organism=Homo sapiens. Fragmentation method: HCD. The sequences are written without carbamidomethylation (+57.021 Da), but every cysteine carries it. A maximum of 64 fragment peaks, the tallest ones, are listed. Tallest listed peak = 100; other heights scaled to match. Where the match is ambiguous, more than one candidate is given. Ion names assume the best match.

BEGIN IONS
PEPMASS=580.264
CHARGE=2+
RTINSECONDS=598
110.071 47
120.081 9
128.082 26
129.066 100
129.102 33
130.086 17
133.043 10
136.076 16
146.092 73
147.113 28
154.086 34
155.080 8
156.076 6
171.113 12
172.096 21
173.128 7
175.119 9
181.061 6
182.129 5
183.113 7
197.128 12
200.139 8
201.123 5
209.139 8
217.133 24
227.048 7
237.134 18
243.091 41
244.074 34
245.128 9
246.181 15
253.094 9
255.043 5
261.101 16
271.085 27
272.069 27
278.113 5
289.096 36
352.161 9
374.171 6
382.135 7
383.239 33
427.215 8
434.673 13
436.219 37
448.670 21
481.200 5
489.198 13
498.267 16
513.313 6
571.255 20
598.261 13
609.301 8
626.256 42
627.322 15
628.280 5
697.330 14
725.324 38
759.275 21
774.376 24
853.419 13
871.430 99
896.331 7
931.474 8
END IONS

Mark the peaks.
ion	m/z
y7	871.430
imm(H)	110.071
internal PFEDH	626.256
internal PFEDHV	725.324
y7 2+	436.219
b2	289.096
y3	383.239
y1-H2O	129.102
y1	147.113
b2-H2O	271.085
b2-NH3	272.069
internal PF-CO	217.133
y6	774.376
b6-H2O	759.275
b7-H2O 2+	448.670
precursor-H2O 2+	571.255
internal HV	237.134
y1-NH3	130.086
y4	498.267
a2	261.101
y2	246.181
internal PFED	489.198
y7-H2O	853.419
imm(C(cam))	133.043
internal PF	245.128
imm(F)	120.081
internal DH	253.094
internal DHV	352.161
internal HV-CO	209.139
y7-H2O 2+	427.215
y5-H2O	609.301
internal EDH	382.135
b7-H2O	896.331
internal PFE	374.171
internal EDHV	481.200

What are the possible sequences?
QCPFEDHVK
Confidence in the match: 99%

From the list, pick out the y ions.
y1, y2, y3, y4, y6 and y7.

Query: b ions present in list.
b2.

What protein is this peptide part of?
Albumin (ALB, P02768), residues 57 to 65.

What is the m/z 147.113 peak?
m/z 147.113 is due to y1, that is, the last residue (K), charge 1+.